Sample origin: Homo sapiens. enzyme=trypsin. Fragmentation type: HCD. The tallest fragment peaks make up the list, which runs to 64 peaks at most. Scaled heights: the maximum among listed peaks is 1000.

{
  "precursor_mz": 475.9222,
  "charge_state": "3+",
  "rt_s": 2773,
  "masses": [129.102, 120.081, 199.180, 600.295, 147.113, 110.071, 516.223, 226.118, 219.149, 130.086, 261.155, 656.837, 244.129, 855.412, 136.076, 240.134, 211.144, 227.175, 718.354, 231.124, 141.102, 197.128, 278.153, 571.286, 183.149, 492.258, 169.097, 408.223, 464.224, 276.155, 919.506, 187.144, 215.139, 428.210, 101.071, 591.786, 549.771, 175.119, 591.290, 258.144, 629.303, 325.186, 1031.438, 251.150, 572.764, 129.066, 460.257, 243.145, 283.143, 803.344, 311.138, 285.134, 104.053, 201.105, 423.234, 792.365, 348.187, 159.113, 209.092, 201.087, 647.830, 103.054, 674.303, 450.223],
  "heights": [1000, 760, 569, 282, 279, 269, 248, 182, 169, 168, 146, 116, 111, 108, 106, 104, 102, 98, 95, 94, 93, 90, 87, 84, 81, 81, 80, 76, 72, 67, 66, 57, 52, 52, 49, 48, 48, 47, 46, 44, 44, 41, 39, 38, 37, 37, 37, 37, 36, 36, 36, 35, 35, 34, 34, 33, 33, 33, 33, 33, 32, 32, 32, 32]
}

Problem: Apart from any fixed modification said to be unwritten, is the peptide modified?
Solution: No, none.

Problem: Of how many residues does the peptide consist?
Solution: The peptide is 11 residues long.

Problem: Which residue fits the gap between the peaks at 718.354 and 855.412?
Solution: Observed difference: 137.058. Matching residue: histidine (H). Residue mass: 137.059.

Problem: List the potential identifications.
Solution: IITDKHFYFNK (prob. 0.99)

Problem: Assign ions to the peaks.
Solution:
y1 +K 147.113
y2 +N 261.155
y3 +F 408.223
y4 +Y 571.286
y5 +F 718.354
y6 +H 855.412
y6²⁺ 428.210
y7²⁺ +K 492.258
y8²⁺ +D 549.771
y9²⁺ +T 600.295
y10²⁺ +I 656.837
b2 +II 227.175
y1-H2O 129.102
y1-NH3 130.086
y2-H2O 243.145
y2-NH3 244.129
y9-H2O²⁺ 591.290
y9-NH3²⁺ 591.786
y10-H2O²⁺ 647.830
a2 199.180
internal IT-CO 187.144
internal IT-H2O 197.128
internal IT 215.139
internal FY-CO 283.143
internal HF 285.134
internal FY 311.138
imm. H 110.071
imm. F 120.081
imm. Y 136.076

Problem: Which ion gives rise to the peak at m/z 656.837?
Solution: Ion: y10²⁺. m/z: 656.837. Corresponds to the last 10 residues (ITDKHFYFNK), charge 2+.